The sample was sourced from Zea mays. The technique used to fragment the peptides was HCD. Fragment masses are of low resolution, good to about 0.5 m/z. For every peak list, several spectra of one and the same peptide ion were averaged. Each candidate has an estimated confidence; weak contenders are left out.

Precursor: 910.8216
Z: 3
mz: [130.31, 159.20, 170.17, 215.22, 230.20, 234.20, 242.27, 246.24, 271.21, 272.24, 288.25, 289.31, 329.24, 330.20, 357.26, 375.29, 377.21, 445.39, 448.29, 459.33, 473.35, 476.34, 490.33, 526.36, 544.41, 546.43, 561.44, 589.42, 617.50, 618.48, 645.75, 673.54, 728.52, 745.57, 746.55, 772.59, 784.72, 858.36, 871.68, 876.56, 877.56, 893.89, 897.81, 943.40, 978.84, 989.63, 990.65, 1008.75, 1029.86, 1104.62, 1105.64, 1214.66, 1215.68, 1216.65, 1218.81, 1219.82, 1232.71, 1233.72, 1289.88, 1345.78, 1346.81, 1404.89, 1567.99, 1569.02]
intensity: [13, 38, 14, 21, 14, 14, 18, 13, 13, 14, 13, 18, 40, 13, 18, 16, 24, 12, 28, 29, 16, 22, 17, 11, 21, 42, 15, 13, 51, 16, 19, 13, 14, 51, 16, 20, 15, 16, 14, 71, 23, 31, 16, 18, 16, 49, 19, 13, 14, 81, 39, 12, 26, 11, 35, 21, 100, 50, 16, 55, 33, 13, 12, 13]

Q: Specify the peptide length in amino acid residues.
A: It has 25 residues.

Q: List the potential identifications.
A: WTGSELTAVAFYDAPLHVVSLNIVK - 98%

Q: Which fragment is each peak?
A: 159.20: immonium W | 246.24: y2 | 288.25: b2 | 473.35: y4 | 561.44: y10^2 or b5 | 645.75: y12^2 | 673.54: y6 | 772.59: y7 | 784.72: y14^2 | 858.36: y15^2 | 871.68: y8 | 893.89: y16^2 | 943.40: y17^2 | 978.84: y18^2 | 1008.75: y9 | 1029.86: b19^2 | 1218.81: y11 | 1219.82: y11 isotope | 1289.88: y12 | 1404.89: y13 | 1567.99: y14 | 1569.02: y14 isotope

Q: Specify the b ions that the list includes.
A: b2 and b19.

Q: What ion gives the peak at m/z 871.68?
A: m/z 871.68: y8, the last 8 residues (VVSLNIVK), charge 1+.

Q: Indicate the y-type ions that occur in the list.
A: y2, y4, y6, y7, y8, y9, y11, y12, y13, y14, y15, y16, y17 and y18.